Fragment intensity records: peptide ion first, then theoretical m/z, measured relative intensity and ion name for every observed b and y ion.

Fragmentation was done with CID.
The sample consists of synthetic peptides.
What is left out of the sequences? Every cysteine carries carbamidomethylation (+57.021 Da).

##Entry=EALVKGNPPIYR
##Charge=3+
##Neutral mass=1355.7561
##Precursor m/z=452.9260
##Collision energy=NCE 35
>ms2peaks
(175.119, 20) "y1"
(201.087, 20) "b2"
(274.663, 10) "y4++"
(299.682, 40) "b6++"
(323.190, 1000) "y5++"
(338.182, 30) "y2"
(380.211, 10) "y6++"
(408.722, 40) "y7++"
(451.266, 20) "y3"
(472.769, 550) "y8++"
(522.303, 150) "y9++"
(548.319, 250) "y4"
(578.846, 100) "y10++"
(645.372, 100) "y5"
//

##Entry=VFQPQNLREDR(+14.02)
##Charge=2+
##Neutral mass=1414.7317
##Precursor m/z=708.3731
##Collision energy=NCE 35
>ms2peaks
(247.144, 40) "b2"
(304.162, 420) "y2"
(375.203, 80) "b3"
(408.720, 10) "y6++"
(433.204, 70) "y3"
(472.255, 10) "b4"
(521.275, 370) "y8++"
(556.796, 20) "b9++"
(585.305, 100) "y9++"
(589.305, 20) "y4"
(600.314, 20) "b5"
(614.309, 20) "b10++"
(658.839, 100) "y10++"
(816.432, 20) "y6"
(827.441, 20) "b7"
(983.542, 80) "b8"
(1041.544, 90) "y8"
(1112.585, 640) "b9"
(1227.612, 1000) "b10"
//

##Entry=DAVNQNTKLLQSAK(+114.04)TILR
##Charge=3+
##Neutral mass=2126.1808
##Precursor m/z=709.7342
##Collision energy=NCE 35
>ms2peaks
(286.140, 136) "b3"
(288.203, 160) "y2"
(372.740, 123) "y5++"
(400.183, 62) "b4"
(401.287, 222) "y3"
(408.259, 99) "y6++"
(436.217, 62) "b8++"
(451.775, 259) "y7++"
(492.759, 210) "b9++"
(502.335, 703) "y4"
(515.804, 86) "y8++"
(528.241, 148) "b5"
(549.301, 136) "b10++"
(572.346, 111) "y9++"
(613.330, 86) "b11++"
(628.888, 86) "y10++"
(642.284, 494) "b6"
(656.846, 86) "b12++"
(692.365, 346) "b13++"
(692.935, 222) "y11++"
(743.332, 198) "b7"
(744.473, 876) "y5"
(800.481, 691) "y13++"
(813.434, 111) "b14++"
(815.510, 481) "y6"
(863.958, 25) "b15++"
(864.510, 593) "y14++"
(871.427, 148) "b8"
(902.542, 1000) "y7"
(920.500, 123) "b16++"
(921.531, 1000) "y15++"
(971.066, 272) "y16++"
(977.042, 210) "b17++"
(984.511, 420) "b9"
(1006.584, 12) "y17++"
(1030.600, 506) "y8"
(1097.595, 284) "b10"
(1143.684, 74) "y9"
(1225.654, 148) "b11"
(1256.769, 37) "y10"
(1312.686, 49) "b12"
(1383.723, 62) "b13"
(1384.863, 37) "y11"
//

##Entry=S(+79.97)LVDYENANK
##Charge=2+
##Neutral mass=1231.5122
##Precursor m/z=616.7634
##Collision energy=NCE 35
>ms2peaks
(261.156, 60) "y2"
(281.090, 40) "b2"
(332.193, 40) "y3"
(369.674, 30) "y6++"
(380.158, 490) "b3"
(427.188, 10) "y7++"
(446.236, 180) "y4"
(476.722, 80) "y8++"
(495.185, 120) "b4"
(533.264, 30) "y9++"
(575.278, 340) "y5"
(658.248, 80) "b5"
(738.342, 270) "y6"
(787.291, 80) "b6"
(853.369, 1000) "y7"
(901.334, 30) "b7"
(952.437, 180) "y8"
(972.371, 30) "b8"
(1086.414, 30) "b9"
//

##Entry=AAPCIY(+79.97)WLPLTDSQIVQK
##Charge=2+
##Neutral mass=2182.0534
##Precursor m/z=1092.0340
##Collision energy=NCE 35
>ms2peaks
(374.240, 20) "y3"
(513.249, 10) "b5"
(615.382, 10) "y5"
(702.414, 40) "y6"
(756.279, 50) "b6"
(817.441, 50) "y7"
(918.489, 60) "y8"
(942.358, 110) "b7"
(1020.997, 980) "y16++"
(1031.573, 20) "y9"
(1055.442, 670) "b8"
(1056.515, 130) "y17++"
(1128.626, 1000) "y10"
(1152.495, 10) "b9"
(1241.710, 160) "y11"
(1265.579, 50) "b10"
(1366.626, 20) "b11"
(1427.789, 80) "y12"
(1481.653, 20) "b12"
(1670.819, 60) "y13"
(1696.744, 10) "b14"
(1783.903, 20) "y14"
(1809.828, 30) "b15"
(1908.897, 20) "b16"
//

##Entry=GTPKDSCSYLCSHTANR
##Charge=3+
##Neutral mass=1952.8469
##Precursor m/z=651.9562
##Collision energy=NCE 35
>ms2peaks
(343.172, 67) "y6++"
(360.199, 200) "y3"
(423.188, 267) "y7++"
(461.247, 467) "y4"
(479.730, 267) "y8++"
(561.261, 133) "y9++"
(598.306, 400) "y5"
(604.777, 67) "y10++"
(685.338, 600) "y6"
(728.309, 533) "y12++"
(785.822, 1000) "y13++"
(797.835, 133) "b14++"
(845.368, 733) "y7"
(849.870, 733) "y14++"
(898.396, 333) "y15++"
(958.452, 200) "y8"
//

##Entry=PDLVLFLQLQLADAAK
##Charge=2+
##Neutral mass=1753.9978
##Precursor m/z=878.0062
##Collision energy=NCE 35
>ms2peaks
(289.187, 90) "y3"
(326.171, 220) "b3"
(404.214, 320) "y4"
(415.243, 40) "y8++"
(425.239, 260) "b4"
(475.251, 210) "y5"
(479.272, 10) "y9++"
(538.324, 370) "b5"
(588.335, 430) "y6"
(609.348, 40) "y11++"
(685.392, 450) "b6"
(715.424, 80) "y13++"
(716.394, 490) "y7"
(771.966, 160) "y14++"
(798.476, 460) "b7"
(829.478, 610) "y8"
(926.535, 350) "b8"
(957.536, 670) "y9"
(1039.619, 380) "b9"
(1070.620, 680) "y10"
(1167.677, 220) "b10"
(1217.689, 1000) "y11"
(1280.761, 150) "b11"
(1330.773, 520) "y12"
(1351.798, 250) "b12"
(1429.841, 70) "y13"
(1466.825, 60) "b13"
(1537.862, 30) "b14"
(1542.925, 20) "y14"
(1608.900, 140) "b15"
//

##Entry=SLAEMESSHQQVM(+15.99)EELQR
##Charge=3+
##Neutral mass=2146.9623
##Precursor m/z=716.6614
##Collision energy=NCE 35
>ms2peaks
(272.160, 30) "b3"
(273.156, 10) "y4++"
(303.178, 30) "y2"
(401.203, 40) "b4"
(411.195, 30) "y6++"
(416.262, 70) "y3"
(460.729, 50) "y7++"
(532.244, 30) "b5"
(545.304, 80) "y4"
(550.737, 20) "b10++"
(588.788, 30) "y9++"
(614.767, 140) "b11++"
(657.317, 60) "y10++"
(661.286, 30) "b6"
(664.301, 170) "b12++"
(674.347, 160) "y5"
(700.833, 40) "y11++"
(737.819, 70) "b13++"
(744.349, 130) "y12++"
(748.318, 20) "b7"
(802.340, 110) "b14++"
(808.870, 210) "y13++"
(821.382, 120) "y6"
(835.350, 10) "b8"
(866.861, 70) "b15++"
(874.391, 260) "y14++"
(920.451, 60) "y7"
(923.403, 50) "b16++"
(938.912, 430) "y15++"
(972.409, 10) "b9"
(974.430, 1000) "y16++"
(987.433, 100) "b17++"
(1048.509, 10) "y8"
(1100.468, 20) "b10"
(1228.526, 30) "b11"
(1327.595, 20) "b12"
//